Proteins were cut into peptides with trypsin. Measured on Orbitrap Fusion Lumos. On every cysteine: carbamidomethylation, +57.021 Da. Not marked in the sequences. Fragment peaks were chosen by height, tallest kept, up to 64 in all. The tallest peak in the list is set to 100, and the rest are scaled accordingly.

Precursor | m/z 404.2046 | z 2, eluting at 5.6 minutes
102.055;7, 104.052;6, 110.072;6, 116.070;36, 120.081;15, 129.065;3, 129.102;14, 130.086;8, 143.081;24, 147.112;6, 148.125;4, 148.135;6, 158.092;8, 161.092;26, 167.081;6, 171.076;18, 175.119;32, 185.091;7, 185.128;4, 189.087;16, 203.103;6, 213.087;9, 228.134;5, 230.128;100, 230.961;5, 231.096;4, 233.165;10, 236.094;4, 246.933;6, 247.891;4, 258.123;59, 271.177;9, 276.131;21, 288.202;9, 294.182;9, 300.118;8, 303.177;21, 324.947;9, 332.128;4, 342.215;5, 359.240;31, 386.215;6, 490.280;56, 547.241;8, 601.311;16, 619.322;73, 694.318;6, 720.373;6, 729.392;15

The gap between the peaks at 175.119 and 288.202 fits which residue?
gap=113.083; residue=leucine or isoleucine (L/I); residue mass=113.084

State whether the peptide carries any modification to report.
No, nothing to report.

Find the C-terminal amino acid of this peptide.
Arginine, R.

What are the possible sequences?
STEMALR (secure, 99%)

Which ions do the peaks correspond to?
102.055 immonium E; 104.052 immonium M; 158.092 y_1-NH3; 161.092 a_2; 171.076 b_2-H2O; 175.119 y_1; 185.128 int. AL; 189.087 b_2; 203.103 int. TE-CO; 213.087 int. TE-H2O; 231.096 int. TE; 271.177 y_2-NH3; 288.202 y_2; 300.118 b_3-H2O; 332.128 int. EMA; 342.215 y_3-NH3; 359.240 y_3; 490.280 y_4; 601.311 y_5-H2O; 619.322 y_5; 720.373 y_6